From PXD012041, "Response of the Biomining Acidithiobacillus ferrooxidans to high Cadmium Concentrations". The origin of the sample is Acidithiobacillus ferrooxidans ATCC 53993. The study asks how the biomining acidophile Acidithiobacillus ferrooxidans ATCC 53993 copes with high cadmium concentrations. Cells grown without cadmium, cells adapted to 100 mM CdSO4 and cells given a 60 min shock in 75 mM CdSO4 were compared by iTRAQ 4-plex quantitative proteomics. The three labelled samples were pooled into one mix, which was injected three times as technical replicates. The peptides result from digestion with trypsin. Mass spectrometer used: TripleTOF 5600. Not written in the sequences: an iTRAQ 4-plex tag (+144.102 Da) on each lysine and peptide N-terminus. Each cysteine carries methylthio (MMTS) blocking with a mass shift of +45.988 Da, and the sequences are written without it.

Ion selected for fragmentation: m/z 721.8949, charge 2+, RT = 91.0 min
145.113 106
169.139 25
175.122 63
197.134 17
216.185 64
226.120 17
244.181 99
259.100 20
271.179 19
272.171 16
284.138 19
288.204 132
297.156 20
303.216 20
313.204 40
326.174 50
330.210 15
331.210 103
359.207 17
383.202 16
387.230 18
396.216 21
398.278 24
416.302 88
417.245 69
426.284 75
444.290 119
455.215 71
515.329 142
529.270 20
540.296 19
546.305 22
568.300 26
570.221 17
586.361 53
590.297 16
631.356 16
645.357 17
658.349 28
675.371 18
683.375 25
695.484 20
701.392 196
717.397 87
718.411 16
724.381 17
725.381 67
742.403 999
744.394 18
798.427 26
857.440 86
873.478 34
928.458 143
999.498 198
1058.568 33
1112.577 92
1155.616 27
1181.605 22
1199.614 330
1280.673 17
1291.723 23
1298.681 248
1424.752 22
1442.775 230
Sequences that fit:
#1 VSLAADPVEEIR (0.99)
Modifications: only the fixed ones; Elemental formula: C60[13C]3H107N16[15N]O21; Calculated monoisotopic mass: 1441.7898 Da; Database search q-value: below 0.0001; Neutral mass: 1441.775 Da
Matched peaks:
- y1, 175.122
- a1, 216.185
- b1, 244.181
- y2-NH3, 271.179
- y2, 288.204
- a2, 303.216
- b2-H2O, 313.204
- b2, 331.210
- a3, 416.302
- y3, 417.245
- b3-H2O, 426.284
- b3, 444.290
- internal-PVEE, 455.215
- b4, 515.329
- y4-NH3, 529.270
- internal-PVEEI, 568.300
- b5, 586.361
- y5, 645.357
- b6-H2O, 683.375
- b6, 701.392
- y6-NH3, 725.381
- y6, 742.403
- y7, 857.440
- y8, 928.458
- y9, 999.498
- y10, 1112.577
- b10, 1155.616
- y11-H2O, 1181.605
- y11, 1199.614